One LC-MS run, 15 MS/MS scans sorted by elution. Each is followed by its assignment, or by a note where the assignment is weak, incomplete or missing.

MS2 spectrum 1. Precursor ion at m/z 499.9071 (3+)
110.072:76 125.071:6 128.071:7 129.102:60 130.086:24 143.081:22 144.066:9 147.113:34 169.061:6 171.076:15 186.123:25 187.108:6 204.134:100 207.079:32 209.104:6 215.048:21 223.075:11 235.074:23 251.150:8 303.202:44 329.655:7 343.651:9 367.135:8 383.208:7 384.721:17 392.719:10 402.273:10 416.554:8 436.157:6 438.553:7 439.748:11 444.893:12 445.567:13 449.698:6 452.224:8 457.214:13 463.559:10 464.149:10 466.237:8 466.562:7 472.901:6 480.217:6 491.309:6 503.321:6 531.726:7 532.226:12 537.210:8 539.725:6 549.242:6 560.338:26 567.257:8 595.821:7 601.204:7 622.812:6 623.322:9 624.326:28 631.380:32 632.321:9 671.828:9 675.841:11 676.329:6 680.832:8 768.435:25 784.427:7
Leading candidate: M[+15.9949]SGGDH[+15.9949]IHAGTVVGK - 0.35; or M[+15.9949]SGGDHIH[+15.9949]AGTVVGK - 0.35; or something else - 0.30
Same sequence; the site is what is uncertain.
Fragment annotation for the leading candidate: 204.134 (y2), 110.072 (H immonium), 129.102 (y1-H2O), 303.202 (y3), 147.113 (y1), 631.380 (y7), 207.079 (a2), 560.338 (y6), 768.435 (y8), 186.123 (y2-H2O), 130.086 (y1-NH3), 235.074 (b2), 384.721 (y8++), 171.076 (b2-CH4SO), 675.841 (y14++), 402.273 (y4), 464.149 (b5), 632.321 (y13++), 623.322 (y13-H2O++), 251.150 (internal IH), 209.104 (internal HA), 503.321 (y5), 187.108 (y2-NH3), 539.725 (b11-H2O++)

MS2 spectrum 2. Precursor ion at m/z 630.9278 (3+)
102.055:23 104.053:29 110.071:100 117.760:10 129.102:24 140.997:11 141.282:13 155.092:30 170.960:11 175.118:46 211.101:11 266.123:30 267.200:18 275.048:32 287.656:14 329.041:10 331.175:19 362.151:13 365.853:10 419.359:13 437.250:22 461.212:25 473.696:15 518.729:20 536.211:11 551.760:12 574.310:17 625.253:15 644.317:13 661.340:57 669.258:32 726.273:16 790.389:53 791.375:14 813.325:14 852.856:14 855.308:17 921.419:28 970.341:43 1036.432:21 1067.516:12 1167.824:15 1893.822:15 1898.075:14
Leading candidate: HQNSSN[+0.9840]GEDMESHYVR - 0.95
Molecular formula: C75H111N25O31S
Calculated mass: 1889.7599 Da
Fragment annotation: 110.071 (H immonium), 661.340 (y5), 790.389 (y6), 175.118 (y1), 970.341 (b9), 669.258 (b6), 266.123 (b2), 104.053 (M immonium), 921.419 (y7), 461.212 (y7++), 102.055 (E immonium), 437.250 (y3), 1036.432 (y8), 518.729 (y8++), 331.175 (y5++), 855.308 (b8), 574.310 (y4), 726.273 (b7), 625.253 (precursor-NH3+++), 813.325 (y14++), 287.656 (y4++), 644.317 (y5-NH3), 362.151 (b3-H2O), 536.211 (b5-H2O)

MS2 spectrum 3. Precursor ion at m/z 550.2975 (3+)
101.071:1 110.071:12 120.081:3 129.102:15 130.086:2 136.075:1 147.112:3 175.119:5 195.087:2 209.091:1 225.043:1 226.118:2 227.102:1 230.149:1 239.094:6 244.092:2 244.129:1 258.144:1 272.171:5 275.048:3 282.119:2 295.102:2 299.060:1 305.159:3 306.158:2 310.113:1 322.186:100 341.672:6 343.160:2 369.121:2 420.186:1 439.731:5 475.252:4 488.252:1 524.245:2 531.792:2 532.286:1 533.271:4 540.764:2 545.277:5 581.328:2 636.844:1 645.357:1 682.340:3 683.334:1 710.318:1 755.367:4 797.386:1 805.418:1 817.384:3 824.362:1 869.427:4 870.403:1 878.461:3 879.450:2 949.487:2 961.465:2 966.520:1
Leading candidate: DKDQVIAPVHGAGQGR with an M+1 precursor - 0.90
Molecular formula: C69H114N24O23
Calculated mass: 1646.8489 Da
From protein: BAT2 N-terminal domain-containing protein (AXG93_1487s1160, A0A176WN51)
Fragment annotation: 110.071 (H immonium), 341.672 (y7++), 545.277 (y6), 439.731 (y9++), 175.119 (y1), 475.252 (y10++), 878.461 (y9), 682.340 (y7), 226.118 (b2-H2O), 343.160 (internal DQV), 531.792 (y11++), 581.328 (y12++), 949.487 (y10), 244.129 (b2), 636.844 (y13-NH3++), 101.071 (Q immonium), 966.520 (b9), 645.357 (y13++), 227.102 (b2-NH3), 488.252 (y5)

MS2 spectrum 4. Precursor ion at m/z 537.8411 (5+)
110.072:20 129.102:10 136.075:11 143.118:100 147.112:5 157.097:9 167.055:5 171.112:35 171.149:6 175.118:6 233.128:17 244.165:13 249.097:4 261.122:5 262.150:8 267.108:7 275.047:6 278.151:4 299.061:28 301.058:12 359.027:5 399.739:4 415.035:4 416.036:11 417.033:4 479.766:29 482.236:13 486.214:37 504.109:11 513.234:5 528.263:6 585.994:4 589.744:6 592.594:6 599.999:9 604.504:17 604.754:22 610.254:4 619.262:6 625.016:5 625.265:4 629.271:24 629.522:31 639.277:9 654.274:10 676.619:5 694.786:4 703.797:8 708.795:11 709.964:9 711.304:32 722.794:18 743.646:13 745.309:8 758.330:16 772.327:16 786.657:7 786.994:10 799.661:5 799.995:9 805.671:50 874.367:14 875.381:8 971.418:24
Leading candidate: AVVGETTHREDHDEHPYGGDGYSR with an M+1 precursor - 0.99
Molecular formula: C112H162N36O42
Calculated mass: 2683.1647 Da
Fragment annotation: 143.118 (a2), 805.671 (y21+++), 486.214 (y9++), 171.112 (b2), 711.304 (y7), 971.418 (y9), 110.072 (H immonium), 233.128 (internal PY-CO), 874.367 (y8), 743.646 (y19+++), 482.236 (y4), 136.075 (Y immonium), 129.102 (internal VG-CO), 786.994 (y20+++ isotope), 709.964 (y18+++), 157.097 (internal VG), 745.309 (y13++), 262.150 (y2), 267.108 (internal EH), 786.657 (y20+++), 175.118 (y1), 619.262 (y11++), 261.122 (internal PY), 610.254 (y11-H2O++), 249.097 (internal EH-H2O)

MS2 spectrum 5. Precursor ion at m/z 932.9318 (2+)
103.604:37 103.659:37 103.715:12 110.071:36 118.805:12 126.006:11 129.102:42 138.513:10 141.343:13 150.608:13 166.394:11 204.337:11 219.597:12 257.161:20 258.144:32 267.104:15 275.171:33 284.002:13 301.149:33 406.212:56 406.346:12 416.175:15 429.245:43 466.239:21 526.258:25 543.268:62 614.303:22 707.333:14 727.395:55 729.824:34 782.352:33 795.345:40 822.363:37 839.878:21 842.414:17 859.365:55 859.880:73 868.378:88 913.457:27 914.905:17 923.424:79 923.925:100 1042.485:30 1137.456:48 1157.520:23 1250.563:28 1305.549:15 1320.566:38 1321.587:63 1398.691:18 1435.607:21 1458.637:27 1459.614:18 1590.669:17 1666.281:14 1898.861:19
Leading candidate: KGDKDYDEADLAHMQK with an M+1 precursor - 0.99
Molecular formula: C78H122N22O29S
Calculated mass: 1862.8469 Da
From protein: Translation machinery associated TMA7 (AXG93_2752s2150, A0A176VTQ7)
Fragment annotation: 923.925 (precursor-NH3++), 868.378 (y15++), 923.424 (precursor-H2O++), 859.880 (y15-NH3++), 1321.587 (b12), 543.268 (y4), 406.212 (y3), 859.365 (b15++), 727.395 (y6), 1137.456 (b10), 429.245 (b4), 129.102 (y1-H2O), 795.345 (b14++), 1320.566 (y11), 822.363 (b7), 110.071 (H immonium), 729.824 (b13++), 301.149 (b3), 782.352 (y13++), 275.171 (y2), 258.144 (y2-NH3), 1042.485 (y9), 1250.563 (b11), 913.457 (y8), 1458.637 (b13), 526.258 (b5-H2O), 1157.520 (y10), 614.303 (y5), 1435.607 (y12), 839.878 (y14++), 257.161 (y2-H2O), 842.414 (y7), 416.175 (internal GDKD), 707.333 (b6)

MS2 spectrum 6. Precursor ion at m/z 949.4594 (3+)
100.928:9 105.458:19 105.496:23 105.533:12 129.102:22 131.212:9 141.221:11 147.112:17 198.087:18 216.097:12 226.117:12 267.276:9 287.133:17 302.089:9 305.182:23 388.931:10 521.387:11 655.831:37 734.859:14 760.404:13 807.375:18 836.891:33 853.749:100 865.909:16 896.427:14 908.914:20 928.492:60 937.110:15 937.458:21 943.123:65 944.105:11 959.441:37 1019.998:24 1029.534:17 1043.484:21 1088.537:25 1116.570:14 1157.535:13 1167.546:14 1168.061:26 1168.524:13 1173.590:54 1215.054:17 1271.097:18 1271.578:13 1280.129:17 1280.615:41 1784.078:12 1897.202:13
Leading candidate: GTGAPQGTHGGAGTAGVSAHGSTPAPMGGISAK with an M+1 precursor - 0.90
Molecular formula: C117H189N39O42S
Calculated mass: 2844.3573 Da
Fragment annotation: 943.123 (precursor-H2O+++), 928.492 (y10), 1173.590 (y13), 959.441 (b23++), 655.831 (y14++), 836.891 (b20++), 1088.537 (y25++), 1019.998 (y24++), 305.182 (y3), 129.102 (y1-H2O), 1043.484 (b25++), 908.914 (b22++), 1271.097 (b30++), 807.375 (b9), 198.087 (b3-H2O), 287.133 (b4), 1029.534 (y11), 1280.129 (y29++), 147.112 (y1), 1116.570 (y12), 1167.546 (y27++), 734.859 (y16++), 760.404 (y8), 1157.535 (b27++), 216.097 (b3), 226.117 (internal PQ)

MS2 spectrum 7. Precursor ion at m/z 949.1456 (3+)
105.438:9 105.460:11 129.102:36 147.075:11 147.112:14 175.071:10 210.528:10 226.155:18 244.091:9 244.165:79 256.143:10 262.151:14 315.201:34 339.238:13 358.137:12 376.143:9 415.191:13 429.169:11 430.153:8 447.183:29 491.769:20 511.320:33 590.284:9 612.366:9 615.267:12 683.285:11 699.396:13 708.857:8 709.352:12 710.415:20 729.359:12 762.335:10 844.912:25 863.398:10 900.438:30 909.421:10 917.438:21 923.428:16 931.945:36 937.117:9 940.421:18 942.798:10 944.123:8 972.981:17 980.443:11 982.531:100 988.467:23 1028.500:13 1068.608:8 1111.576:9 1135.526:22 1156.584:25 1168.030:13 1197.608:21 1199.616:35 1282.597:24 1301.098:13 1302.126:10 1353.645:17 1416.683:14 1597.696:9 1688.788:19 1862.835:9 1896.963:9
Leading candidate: SSSNAPLKDQKPSGSYSQPWSTPVAPK with an M+1 precursor - 0.99
Molecular formula: C125H194N34O42
Calculated mass: 2843.4090 Da
Fragment annotation: 982.531 (y9), 244.165 (y2), 931.945 (b18++), 129.102 (y1-H2O), 1199.616 (y22++), 315.201 (y3), 511.320 (y5), 900.438 (b9), 447.183 (b5), 1156.584 (b11), 844.912 (y16++), 1197.608 (y11), 710.415 (internal PLKDQK), 491.769 (y9++), 226.155 (y2-H2O), 972.981 (y18++), 923.428 (b18-NH3++), 147.112 (y1), 339.238 (internal PLK), 699.396 (y7), 1028.500 (b10), 358.137 (b4-H2O), 147.075 (a2), 429.169 (b5-H2O), 175.071 (b2), 942.798 (precursor-H2O+++), 376.143 (b4), 244.091 (b3-H2O), 612.366 (y6), 430.153 (b5-NH3)

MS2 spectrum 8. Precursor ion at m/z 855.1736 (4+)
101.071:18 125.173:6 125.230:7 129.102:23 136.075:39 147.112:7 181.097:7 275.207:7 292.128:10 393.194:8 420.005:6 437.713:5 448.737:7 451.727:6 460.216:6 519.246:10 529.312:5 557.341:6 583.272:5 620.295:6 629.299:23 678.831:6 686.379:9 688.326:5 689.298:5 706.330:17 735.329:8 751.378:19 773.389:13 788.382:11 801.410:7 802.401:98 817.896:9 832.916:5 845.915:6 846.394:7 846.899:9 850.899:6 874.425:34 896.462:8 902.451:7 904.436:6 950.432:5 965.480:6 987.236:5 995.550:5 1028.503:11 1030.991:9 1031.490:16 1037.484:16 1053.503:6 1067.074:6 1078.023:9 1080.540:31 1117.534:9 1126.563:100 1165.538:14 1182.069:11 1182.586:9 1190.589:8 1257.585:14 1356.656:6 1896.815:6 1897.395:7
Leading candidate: KSSQSSTPAYQPVTMRPVDVPEETDEGPQKK with an M+1 precursor - 0.99
Molecular formula: C145H234N40O53S
Calculated mass: 3415.6566 Da
Fragment annotation: 1126.563 (y20++), 136.075 (Y immonium), 874.425 (b9), 1080.540 (b20++), 629.299 (y11++), 129.102 (y1-H2O), 751.378 (y20+++), 101.071 (Q immonium), 706.330 (b7), 1031.490 (y9), 1037.484 (b10), 1165.538 (b11), 1257.585 (y11), 1182.069 (y21-NH3++), 1028.503 (y18++), 788.382 (b15-H2O++), 292.128 (internal YQ), 519.246 (b10++), 1078.023 (y19++), 1117.534 (y20-H2O++), 1030.991 (b19++), 686.379 (y6), 393.194 (b8-H2O++), 1190.589 (y21++), 902.451 (y8), 801.410 (y7), 147.112 (y1), 275.207 (y2), 904.436 (y24+++), 1356.656 (y12), 620.295 (y11-H2O++), 678.831 (y12++), 451.727 (y8++), 460.216 (internal PAYQ), 557.341 (y5), 688.326 (b7-H2O), 689.298 (b7-NH3), 583.272 (b11++), 437.713 (b9++)

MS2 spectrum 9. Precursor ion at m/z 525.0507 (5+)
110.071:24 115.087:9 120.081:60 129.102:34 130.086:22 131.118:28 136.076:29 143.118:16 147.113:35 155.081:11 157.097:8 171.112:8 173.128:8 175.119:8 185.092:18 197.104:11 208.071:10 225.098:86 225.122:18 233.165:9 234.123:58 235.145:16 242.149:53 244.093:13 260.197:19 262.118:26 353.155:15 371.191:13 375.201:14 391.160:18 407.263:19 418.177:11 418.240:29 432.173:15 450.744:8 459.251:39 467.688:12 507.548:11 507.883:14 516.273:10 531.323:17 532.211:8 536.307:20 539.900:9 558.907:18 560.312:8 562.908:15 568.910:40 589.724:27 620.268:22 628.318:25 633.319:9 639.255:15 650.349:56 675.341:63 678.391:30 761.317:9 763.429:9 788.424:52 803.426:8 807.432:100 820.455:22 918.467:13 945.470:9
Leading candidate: SHQSN[+0.9840]GNHAEDVKDPSPGLNEFLK - 0.80; or SHQSNGN[+0.9840]HAEDVKDPSPGLNEFLK - 0.15
Same sequence; the site is what is uncertain.
From protein: Thioredoxin domain-containing protein (AXG93_17s1020, A0A176VHX6)
Fragment annotation for the leading candidate: 225.098 (b2), 120.081 (F immonium), 650.349 (y5), 568.910 (b16+++), 459.251 (y8++), 147.113 (y1), 129.102 (y1-H2O), 589.724 (b11++), 110.071 (H immonium), 130.086 (y1-NH3), 620.268 (b18+++), 820.455 (y7), 536.307 (y4), 407.263 (y3), 260.197 (y2), 185.092 (internal PS), 391.160 (internal NEF), 143.118 (internal GL-CO), 353.155 (b3), 639.255 (b12++), 432.173 (b8++), 507.883 (b14+++ isotope), 244.093 (internal NE), 467.688 (b9++), 155.081 (internal PG), 507.548 (b14+++), 197.104 (a2), 539.900 (b15+++), 633.319 (y5-NH3), 763.429 (y6), 532.211 (b10++), 171.112 (internal GL), 157.097 (internal PS-CO), 450.744 (y8-NH3++), 803.426 (y7-NH3)

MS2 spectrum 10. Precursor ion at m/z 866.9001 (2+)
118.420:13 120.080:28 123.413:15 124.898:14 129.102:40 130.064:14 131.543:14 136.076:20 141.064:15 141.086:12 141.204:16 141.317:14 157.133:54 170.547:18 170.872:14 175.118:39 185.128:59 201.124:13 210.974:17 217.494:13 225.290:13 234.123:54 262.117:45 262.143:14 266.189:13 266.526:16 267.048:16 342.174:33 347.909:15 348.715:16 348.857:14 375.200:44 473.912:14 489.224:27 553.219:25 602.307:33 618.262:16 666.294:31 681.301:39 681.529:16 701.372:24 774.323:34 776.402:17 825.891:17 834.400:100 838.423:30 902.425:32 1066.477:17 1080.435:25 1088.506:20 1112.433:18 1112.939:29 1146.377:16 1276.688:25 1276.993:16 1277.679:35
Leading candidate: ALADSGEWHVIM[+15.9949]AC[+57.0215]R with an M+1 precursor - 0.99
Molecular formula: C73H114N22O23S2
Calculated mass: 1730.7869 Da
From protein: NADPH-protochlorophyllide oxidoreductase (AXG93_3825s1070, A0A176W842)
Fragment annotation: 834.400 (precursor-CH4SO++), 185.128 (b2), 157.133 (a2), 175.118 (y1), 681.301 (y11++), 774.323 (y13++), 602.307 (y5-CH4SO), 902.425 (y7), 666.294 (y5), 838.423 (y7-CH4SO), 489.224 (y4-CH4SO), 553.219 (y4), 701.372 (y6-CH4SO), 1088.506 (y8), 1066.477 (b10)

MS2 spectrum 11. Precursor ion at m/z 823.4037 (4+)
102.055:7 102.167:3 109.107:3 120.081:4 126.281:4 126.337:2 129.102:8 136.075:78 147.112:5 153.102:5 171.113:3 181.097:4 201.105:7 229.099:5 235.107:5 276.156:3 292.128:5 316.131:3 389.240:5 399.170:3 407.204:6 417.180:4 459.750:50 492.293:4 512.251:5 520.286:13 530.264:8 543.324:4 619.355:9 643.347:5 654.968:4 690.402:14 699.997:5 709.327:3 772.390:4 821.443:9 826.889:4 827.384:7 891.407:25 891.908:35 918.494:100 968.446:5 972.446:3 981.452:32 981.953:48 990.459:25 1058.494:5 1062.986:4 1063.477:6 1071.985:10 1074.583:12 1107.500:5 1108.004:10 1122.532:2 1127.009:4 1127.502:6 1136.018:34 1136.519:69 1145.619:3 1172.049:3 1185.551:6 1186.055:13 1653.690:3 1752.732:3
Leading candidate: APTHIVSTIC[+57.0215]DDRGEEPTYAGVPMSTIIEK with an M+3 precursor - 0.99
Molecular formula: C141H227N37O49S2
Calculated mass: 3286.5850 Da
Fragment annotation: 918.494 (y8), 136.075 (Y immonium), 1136.519 (b21++ isotope), 459.750 (y8++), 981.953 (b18-NH3++), 891.908 (b16++ isotope), 1136.018 (b21++), 981.452 (b18-H2O++), 891.407 (b16++), 990.459 (b18++), 690.402 (y6), 520.286 (b5), 1186.055 (b22++ isotope), 1074.583 (y10), 1071.985 (b19++), 1108.004 (b20++ isotope), 821.443 (y7), 619.355 (b6), 530.264 (internal PMSTI), 129.102 (y1-H2O), 201.105 (internal PM-CO), 102.055 (E immonium), 827.384 (b15++ isotope), 407.204 (b4), 1127.502 (b21-NH3++), 1063.477 (b19-NH3++), 1185.551 (b22++), 389.240 (y3), 1107.500 (b20++), 643.347 (internal PMSTII), 229.099 (internal PM), 147.112 (y1), 292.128 (internal YAG), 235.107 (internal YA), 492.293 (a5), 417.180 (internal PMST), 1127.009 (b21-H2O++), 1062.986 (b19-H2O++), 826.889 (b15++), 316.131 (internal PMS), 1145.619 (y11), 276.156 (y2)

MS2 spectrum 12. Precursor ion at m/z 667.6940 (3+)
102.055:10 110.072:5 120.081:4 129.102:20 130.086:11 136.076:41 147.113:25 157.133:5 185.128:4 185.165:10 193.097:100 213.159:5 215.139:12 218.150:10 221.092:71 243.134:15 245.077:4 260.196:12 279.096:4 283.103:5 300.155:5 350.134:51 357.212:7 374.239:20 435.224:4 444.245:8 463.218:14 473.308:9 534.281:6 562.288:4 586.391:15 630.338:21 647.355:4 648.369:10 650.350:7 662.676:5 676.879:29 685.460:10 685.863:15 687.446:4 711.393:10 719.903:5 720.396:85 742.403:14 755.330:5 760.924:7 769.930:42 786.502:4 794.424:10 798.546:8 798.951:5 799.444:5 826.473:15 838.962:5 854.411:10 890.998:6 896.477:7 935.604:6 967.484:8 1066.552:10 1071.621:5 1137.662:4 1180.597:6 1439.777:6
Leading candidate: GYELVSGGTSN[+0.9840]HLVLVNLK - 0.95
Molecular formula: C89H145N23O29
Calculated mass: 2000.0579 Da
From protein: Serine hydroxymethyltransferase (AXG93_3384s1220, A0A176WEH5)
Fragment annotation: 193.097 (a2), 720.396 (y14++), 221.092 (b2), 350.134 (b3), 769.930 (y15++), 136.076 (Y immonium), 676.879 (y13++), 147.113 (y1), 129.102 (y1-H2O), 374.239 (y3), 243.134 (internal EL), 586.391 (y5), 826.473 (y16++), 463.218 (b4), 260.196 (y2), 215.139 (internal EL-CO), 130.086 (y1-NH3), 102.055 (E immonium), 648.369 (y12++), 711.393 (y14-H2O++), 685.460 (y6), 185.165 (internal LV-CO), 473.308 (y4), 798.546 (y7), 357.212 (y3-NH3), 760.924 (y15-H2O++), 890.998 (y17++), 935.604 (y8), 1439.777 (y14), 213.159 (internal LV), 110.072 (H immonium), 1137.662 (y10), 562.288 (b5), 435.224 (a4)

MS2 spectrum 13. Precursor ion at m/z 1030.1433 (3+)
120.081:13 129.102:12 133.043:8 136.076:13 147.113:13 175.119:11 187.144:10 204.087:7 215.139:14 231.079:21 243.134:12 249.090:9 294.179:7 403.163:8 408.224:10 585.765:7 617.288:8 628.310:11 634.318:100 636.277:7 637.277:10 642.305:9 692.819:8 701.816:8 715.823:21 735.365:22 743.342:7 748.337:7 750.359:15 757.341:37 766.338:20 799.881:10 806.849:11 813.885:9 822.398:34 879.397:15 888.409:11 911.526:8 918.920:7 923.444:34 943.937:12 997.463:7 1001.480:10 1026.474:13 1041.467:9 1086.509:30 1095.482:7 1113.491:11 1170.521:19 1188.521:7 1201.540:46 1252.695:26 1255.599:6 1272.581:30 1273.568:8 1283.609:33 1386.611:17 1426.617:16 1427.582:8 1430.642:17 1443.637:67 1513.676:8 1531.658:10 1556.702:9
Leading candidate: LEC[+57.0215]PHLEFSGLM[+15.9949]TIGNADYTSTPENFK with an M+1 precursor - 0.99
Molecular formula: C135H203N33O46S2
Calculated mass: 3086.4001 Da
Fragment annotation: 634.318 (y5), 1443.637 (y13), 1201.540 (y10), 757.341 (b13-H2O++), 822.398 (y7), 923.444 (y8), 1283.609 (b11), 1272.581 (y11), 1086.509 (y9), 735.365 (y6), 715.823 (b12++), 231.079 (internal M[+15.9949]T-H2O), 1170.521 (b10), 1386.611 (y12), 1430.642 (b12), 1426.617 (y13-NH3), 879.397 (b7), 750.359 (b6), 215.139 (a2), 1026.474 (b8), 120.081 (F immonium), 136.076 (Y immonium), 147.113 (y1), 129.102 (y1-H2O), 943.937 (b17++), 243.134 (b2), 1113.491 (b9), 637.277 (b5), 408.224 (y3), 249.090 (internal M[+15.9949]T), 813.885 (b14-H2O++), 1556.702 (y14), 642.305 (b11++), 133.043 (C(cam) immonium), 617.288 (y5-NH3), 1513.676 (b13-H2O), 403.163 (b3), 294.179 (y2), 585.765 (b10++), 1095.482 (b9-H2O)

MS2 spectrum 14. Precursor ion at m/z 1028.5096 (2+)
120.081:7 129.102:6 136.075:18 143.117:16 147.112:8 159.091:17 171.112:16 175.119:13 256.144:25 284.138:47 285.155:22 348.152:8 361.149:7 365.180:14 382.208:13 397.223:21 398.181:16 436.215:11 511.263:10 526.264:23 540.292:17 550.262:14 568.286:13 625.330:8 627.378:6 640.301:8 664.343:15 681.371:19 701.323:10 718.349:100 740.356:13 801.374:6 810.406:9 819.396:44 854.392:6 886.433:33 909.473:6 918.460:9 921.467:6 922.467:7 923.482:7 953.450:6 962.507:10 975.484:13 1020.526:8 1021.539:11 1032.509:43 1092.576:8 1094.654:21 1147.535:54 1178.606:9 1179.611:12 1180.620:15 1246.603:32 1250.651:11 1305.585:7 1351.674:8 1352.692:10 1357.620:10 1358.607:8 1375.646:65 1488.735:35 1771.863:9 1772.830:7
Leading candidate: GINPWIEVDGGVTPANAW[+31.9898]K - 0.90
Molecular formula: C93H138N24O29
Calculated mass: 2055.0062 Da
Fragment annotation: 718.349 (y6), 1375.646 (y13), 1147.535 (y11), 284.138 (internal PW), 819.396 (y7), 1032.509 (y10), 1488.735 (y14), 886.433 (y16++), 1246.603 (y12), 256.144 (internal PW-CO), 526.264 (internal PWIE), 285.155 (b3), 397.223 (internal PWI), 681.371 (b6), 540.292 (a5), 159.091 (W immonium), 398.181 (internal NPW), 171.112 (b2), 143.117 (a2), 664.343 (b6-NH3), 550.262 (y4), 365.180 (y2), 975.484 (y9), 568.286 (b5), 382.208 (b4), 740.356 (internal PWIEVD), 436.215 (y3), 511.263 (internal INPW), 701.323 (y6-NH3), 1357.620 (y13-H2O), 1771.863 (y16), 810.406 (b7), 918.460 (y8), 147.112 (y1), 625.330 (internal PWIEV), 1358.607 (y13-NH3), 348.152 (y2-NH3), 129.102 (y1-H2O), 909.473 (b8)

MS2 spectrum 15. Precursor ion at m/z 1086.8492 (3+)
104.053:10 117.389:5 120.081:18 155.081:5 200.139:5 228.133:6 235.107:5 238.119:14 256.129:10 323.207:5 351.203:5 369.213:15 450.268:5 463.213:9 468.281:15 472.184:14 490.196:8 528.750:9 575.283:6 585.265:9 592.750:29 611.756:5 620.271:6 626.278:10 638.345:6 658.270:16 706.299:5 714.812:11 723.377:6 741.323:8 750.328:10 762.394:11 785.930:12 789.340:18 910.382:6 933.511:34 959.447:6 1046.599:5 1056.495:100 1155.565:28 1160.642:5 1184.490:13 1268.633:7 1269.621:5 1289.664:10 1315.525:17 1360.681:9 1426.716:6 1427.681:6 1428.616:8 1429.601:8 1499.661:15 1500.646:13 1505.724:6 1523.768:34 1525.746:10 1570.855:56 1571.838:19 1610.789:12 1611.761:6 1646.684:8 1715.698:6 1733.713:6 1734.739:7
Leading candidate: NIDNHFAENEMLAFSPGTIVPGIYYSNDK with an M+2 precursor - 0.99
Molecular formula: C146H214N36O47S
Calculated mass: 3255.5183 Da
Fragment annotation: 1056.495 (y9), 1523.768 (y14), 592.750 (b10++), 1155.565 (y10), 120.081 (F immonium), 789.340 (y6), 1315.525 (b11), 658.270 (b11++), 468.281 (internal PGTIV), 1499.661 (b13), 369.213 (internal PGTI), 238.119 (internal PGT-H2O), 1184.490 (b10), 1610.789 (y15), 762.394 (y14++), 714.812 (b12++), 626.278 (y5), 104.053 (M immonium), 256.129 (internal PGT), 750.328 (b13++), 528.750 (y9++), 463.213 (y4), 1428.616 (b12), 741.323 (b6), 1268.633 (y11), 959.447 (y8), 1426.716 (y13), 228.133 (b2), 235.107 (internal FS), 706.299 (b12-NH3++), 200.139 (a2), 155.081 (internal PG)

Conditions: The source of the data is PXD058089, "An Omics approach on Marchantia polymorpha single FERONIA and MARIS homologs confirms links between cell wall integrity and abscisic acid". The biological source of the sample is Marchantia polymorpha. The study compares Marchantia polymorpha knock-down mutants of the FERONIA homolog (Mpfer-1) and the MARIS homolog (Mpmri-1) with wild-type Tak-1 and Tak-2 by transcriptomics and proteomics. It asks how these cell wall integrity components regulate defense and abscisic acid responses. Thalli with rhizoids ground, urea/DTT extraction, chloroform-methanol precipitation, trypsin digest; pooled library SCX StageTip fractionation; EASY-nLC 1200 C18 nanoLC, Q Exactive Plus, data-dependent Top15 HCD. Enzyme: trypsin. The instrument was Q Exactive Plus, and the fragmentation method was HCD.